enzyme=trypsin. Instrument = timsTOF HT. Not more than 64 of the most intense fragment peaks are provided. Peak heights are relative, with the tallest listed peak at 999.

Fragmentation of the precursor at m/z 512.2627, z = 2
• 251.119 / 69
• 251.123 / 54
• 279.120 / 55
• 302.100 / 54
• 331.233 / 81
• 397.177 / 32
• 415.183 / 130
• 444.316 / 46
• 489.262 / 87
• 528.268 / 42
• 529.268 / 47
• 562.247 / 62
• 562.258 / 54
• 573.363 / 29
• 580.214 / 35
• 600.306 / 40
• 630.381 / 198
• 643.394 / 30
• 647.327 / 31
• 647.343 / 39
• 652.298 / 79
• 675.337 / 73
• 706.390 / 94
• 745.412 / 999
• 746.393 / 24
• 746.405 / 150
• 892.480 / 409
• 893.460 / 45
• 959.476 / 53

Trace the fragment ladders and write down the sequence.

The uncharged mass of the precursor at m/z 512.2627 (2+) is 1022.511 Da.

y series, C-terminal end first, starting from the mass of water plus a proton (19.018):
y 331.233: +312.215 = perhaps R + R
y 444.316: +113.083 = L/I
y 573.363: +129.047 = E
y 630.381: +57.018 = G
y 745.412: +115.031 = D
y 892.480: +147.068 = F
MH+ - last y ion: 131.04 = M

We read the b series from the N-terminus, starting from a proton (1.007):
b2 279.120: +278.113 = maybe F + M; order not shown
b 580.214: +301.094 = maybe D + W; order not shown

Combined: MFDGEL[312.215]. These steps give only the mass of each gap. L is written for L/I.

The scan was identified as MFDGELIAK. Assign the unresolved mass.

IAK accounts for the 312.215 gap (calc. 312.216).
Whole peptide: calculated 1022.511 Da, measured 1022.511.

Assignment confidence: 0.99
Fragment ions: 251.123 = a2 | 279.120 = b2 | 302.100 = internal DGE | 331.233 = y3 | 415.183 = internal DGEL | 444.316 = y4 | 573.363 = y5 | 580.214 = b5 | 630.381 = y6 | 745.412 = y7 | 892.480 = y8